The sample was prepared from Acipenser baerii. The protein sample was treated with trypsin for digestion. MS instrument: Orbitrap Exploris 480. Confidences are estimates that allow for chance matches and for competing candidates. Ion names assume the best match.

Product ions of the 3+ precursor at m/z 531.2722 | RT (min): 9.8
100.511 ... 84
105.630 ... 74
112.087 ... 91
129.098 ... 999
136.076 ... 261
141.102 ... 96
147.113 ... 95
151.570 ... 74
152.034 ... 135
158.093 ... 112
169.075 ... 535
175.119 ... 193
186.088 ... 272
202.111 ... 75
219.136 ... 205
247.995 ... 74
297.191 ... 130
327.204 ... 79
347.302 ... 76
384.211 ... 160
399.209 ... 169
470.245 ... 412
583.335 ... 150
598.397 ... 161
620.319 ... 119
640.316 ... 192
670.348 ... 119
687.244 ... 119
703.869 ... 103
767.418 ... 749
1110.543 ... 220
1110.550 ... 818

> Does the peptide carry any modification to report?
No, none.

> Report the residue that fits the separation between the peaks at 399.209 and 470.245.
They sit 71.036 apart, and that matches alanine (A) (residue mass 71.037).

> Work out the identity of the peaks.
175.119 y1 +R
399.209 y3 +HS
470.245 y4 +A
583.335 y5 +L
767.418 y7 +PS
384.211 y7^2
1110.543 y10 +PMD
703.869 y13^2 +PAK
186.088 b2 +GQ
158.093 a2
297.191 internal PAK
640.316 internal PAKPMD
112.087 immonium R-NH3

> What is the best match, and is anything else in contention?
1. GQPAKPMDPSLAHSR	confident

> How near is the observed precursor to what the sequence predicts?
The m/z calculates to 531.2718, so the error is +0.7 ppm.

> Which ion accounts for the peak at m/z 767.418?
That's y7 at m/z 767.418, in other words the last 7 residues (PSLAHSR), charge 1+.

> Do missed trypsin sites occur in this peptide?
It has none.

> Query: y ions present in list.
y1, y3, y4, y5, y7, y10 and y13.